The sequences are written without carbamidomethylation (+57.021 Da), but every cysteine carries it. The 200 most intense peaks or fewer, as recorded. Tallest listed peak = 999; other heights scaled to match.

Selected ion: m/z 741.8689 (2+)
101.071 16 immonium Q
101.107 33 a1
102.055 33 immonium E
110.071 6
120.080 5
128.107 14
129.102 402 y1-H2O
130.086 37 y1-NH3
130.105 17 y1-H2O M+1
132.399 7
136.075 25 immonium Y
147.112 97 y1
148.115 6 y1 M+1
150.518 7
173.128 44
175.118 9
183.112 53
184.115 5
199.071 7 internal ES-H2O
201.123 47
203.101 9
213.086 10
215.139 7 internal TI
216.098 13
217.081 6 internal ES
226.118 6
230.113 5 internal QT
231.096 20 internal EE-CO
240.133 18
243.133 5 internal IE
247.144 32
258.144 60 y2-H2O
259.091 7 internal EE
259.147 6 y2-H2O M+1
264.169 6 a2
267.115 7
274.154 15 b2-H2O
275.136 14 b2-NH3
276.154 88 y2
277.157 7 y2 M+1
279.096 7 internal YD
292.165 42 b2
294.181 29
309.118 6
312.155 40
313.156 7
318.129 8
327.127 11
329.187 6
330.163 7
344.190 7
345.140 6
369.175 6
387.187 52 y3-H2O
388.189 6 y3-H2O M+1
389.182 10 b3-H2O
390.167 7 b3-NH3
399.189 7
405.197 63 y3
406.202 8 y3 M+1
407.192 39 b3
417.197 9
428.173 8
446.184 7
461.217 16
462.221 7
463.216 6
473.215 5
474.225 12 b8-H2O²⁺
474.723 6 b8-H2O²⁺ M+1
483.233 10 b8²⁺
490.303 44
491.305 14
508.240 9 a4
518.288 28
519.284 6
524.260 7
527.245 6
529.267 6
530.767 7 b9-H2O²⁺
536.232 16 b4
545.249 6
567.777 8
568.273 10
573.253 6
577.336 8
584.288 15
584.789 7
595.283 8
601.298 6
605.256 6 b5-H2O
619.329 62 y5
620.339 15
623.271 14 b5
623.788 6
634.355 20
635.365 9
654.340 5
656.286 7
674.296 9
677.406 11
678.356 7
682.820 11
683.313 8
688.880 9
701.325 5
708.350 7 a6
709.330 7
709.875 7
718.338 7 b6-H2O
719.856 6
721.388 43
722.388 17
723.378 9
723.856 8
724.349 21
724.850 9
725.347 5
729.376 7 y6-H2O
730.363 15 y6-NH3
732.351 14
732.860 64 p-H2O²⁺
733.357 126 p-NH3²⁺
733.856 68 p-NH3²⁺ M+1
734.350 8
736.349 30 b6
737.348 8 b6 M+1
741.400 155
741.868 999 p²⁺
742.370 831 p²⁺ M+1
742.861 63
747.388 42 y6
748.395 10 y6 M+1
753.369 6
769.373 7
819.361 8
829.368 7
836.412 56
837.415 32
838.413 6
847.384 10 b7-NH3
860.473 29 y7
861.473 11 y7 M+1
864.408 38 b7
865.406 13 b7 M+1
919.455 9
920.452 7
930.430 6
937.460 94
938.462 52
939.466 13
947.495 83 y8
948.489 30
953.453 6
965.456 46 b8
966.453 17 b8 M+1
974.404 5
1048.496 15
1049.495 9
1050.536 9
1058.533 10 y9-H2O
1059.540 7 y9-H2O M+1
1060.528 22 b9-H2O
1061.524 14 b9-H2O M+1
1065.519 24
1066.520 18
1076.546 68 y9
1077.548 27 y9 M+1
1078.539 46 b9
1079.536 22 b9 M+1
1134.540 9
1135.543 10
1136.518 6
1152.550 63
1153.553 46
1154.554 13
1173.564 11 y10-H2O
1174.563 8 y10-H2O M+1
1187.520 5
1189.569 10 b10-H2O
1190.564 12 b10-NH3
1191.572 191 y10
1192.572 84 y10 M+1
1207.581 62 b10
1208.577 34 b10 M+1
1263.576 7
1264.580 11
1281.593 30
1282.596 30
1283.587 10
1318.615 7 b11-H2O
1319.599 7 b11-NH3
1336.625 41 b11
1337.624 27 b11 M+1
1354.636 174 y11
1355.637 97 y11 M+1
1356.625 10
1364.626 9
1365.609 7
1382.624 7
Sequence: KYDESLQTIEEK (0.99)
PTMs: none | Calculated monoisotopic mass: 1481.7250 Da | Precursor mass error: -1.2 ppm | Measured neutral mass: 1481.723 Da | Stretches of unproven order: none
Apparently also in the isolation window: VTESQTDSGSPVFK (2+, m/z 741.35): b2 = 201.123; y2 = 294.181; b3 = 330.163; b4 = 417.197; y4 = 490.303; y5 = 577.336; y6 = 634.355; y7 = 721.388; y8 = 836.412; y9 = 937.460; y10 = 1065.519; y11 = 1152.550; y12 = 1281.593

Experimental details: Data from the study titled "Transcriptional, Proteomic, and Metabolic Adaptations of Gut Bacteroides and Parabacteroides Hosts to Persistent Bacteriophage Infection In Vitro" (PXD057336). Peptides were generated by digestion with trypsin. Note that the data were acquired on Orbitrap Exploris 480 with HCD fragmentation.